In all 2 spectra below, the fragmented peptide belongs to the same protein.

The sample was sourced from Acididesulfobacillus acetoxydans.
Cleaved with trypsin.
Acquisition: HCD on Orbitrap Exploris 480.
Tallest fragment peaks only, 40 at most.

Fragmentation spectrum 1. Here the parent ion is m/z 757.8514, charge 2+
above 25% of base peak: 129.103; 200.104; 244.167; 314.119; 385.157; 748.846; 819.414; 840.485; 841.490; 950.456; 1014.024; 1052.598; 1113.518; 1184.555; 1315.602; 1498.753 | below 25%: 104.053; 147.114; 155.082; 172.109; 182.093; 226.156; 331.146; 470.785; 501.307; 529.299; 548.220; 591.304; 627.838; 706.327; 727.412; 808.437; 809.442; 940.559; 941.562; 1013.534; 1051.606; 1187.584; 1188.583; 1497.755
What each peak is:
147.114  y1+
591.304  y5+
706.327  y6+
819.414  y7+
950.456  y8+
1113.518  y9+
1184.555  y10+
1315.602  y11+
200.104  b2+
331.146  b3+
129.103  y1-H2O+
182.093  b2-H2O+
314.119  b3-NH3+
385.157  b4-NH3+
548.220  b5-NH3+
172.109  a2+
748.846  parent-H2O++
104.053  imm(M)
Sequence: QAMAYMLDEDTVK
Assignment confidence: firm

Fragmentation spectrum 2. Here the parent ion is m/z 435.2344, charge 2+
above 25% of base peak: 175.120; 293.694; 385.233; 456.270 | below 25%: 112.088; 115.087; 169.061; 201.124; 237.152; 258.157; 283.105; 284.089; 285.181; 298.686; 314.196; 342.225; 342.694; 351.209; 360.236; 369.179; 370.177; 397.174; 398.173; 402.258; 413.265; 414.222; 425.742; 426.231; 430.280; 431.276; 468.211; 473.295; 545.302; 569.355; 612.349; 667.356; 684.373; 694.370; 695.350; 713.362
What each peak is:
175.120  y1+
402.258  y3+
473.295  y4+
237.152  y4++
293.694  y5++
351.209  y6++
169.061  b2+
284.089  b3+
397.174  b4+
468.211  b5+
695.350  b7+
314.196  y2-NH3+
385.233  y3-NH3+
456.270  y4-NH3+
569.355  y5-NH3+
285.181  y5-NH3++
342.694  y6-NH3++
369.179  a4+
667.356  a7+
426.231  parent-H2O++
112.088  imm(R-NH3)
Sequence: [Gln->pyro-Glu]-QGDLAARR
Assignment confidence: firm

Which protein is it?
Large ribosomal subunit protein bL17 (rplQ, A0A8S0W6V1).

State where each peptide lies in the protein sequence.
QGDLAARR (53-60), QAMAYMLDEDTVK (61-73).

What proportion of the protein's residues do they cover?
covered=21; length=113 residues; coverage=19%